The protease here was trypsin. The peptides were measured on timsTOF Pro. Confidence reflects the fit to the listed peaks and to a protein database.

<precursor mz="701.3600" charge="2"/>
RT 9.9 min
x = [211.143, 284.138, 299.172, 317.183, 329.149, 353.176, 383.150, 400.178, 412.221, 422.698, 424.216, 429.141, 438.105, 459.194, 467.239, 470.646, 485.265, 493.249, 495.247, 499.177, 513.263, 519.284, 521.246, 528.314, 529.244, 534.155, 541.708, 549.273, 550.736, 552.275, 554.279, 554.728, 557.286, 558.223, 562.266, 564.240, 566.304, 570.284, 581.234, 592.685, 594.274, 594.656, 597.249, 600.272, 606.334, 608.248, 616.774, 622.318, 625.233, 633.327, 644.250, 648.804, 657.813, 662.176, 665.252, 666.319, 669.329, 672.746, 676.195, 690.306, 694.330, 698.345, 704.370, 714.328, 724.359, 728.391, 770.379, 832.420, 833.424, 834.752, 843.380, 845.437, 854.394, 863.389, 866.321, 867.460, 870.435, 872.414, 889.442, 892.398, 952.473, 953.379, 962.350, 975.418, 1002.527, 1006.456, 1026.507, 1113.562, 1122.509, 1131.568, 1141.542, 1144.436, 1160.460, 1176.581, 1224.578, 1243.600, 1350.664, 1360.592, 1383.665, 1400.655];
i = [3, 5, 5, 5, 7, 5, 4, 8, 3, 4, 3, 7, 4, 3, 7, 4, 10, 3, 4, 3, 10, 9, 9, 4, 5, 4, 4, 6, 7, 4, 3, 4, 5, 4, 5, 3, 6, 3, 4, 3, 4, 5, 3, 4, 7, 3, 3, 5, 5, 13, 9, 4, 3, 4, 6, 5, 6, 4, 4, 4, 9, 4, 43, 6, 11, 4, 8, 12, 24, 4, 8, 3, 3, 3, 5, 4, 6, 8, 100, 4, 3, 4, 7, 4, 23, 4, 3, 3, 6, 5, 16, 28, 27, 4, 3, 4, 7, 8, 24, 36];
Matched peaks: 519.284 (y5); 633.327 (y6); 704.370 (y7); 832.420 (y8); 889.442 (y9); 1002.527 (y10); 400.178 (b4); 513.263 (b5); 570.284 (b6); 698.345 (b7); 872.414 (y9-NH3); 493.249 (y10-NH3++); 1113.562 (y11-NH3); 557.286 (y11-NH3++); 383.150 (b4-NH3); 552.275 (b6-H2O); 485.265 (a5)
Potential peptides:
- AAEQLGQANSAVSR [fairly confident]
Modified residues: none
Theoretical neutral mass: 1400.7008 Da
Measured neutral mass: 1400.705 Da
Order not fixed by the main ion series: A1-Q4, S10-R14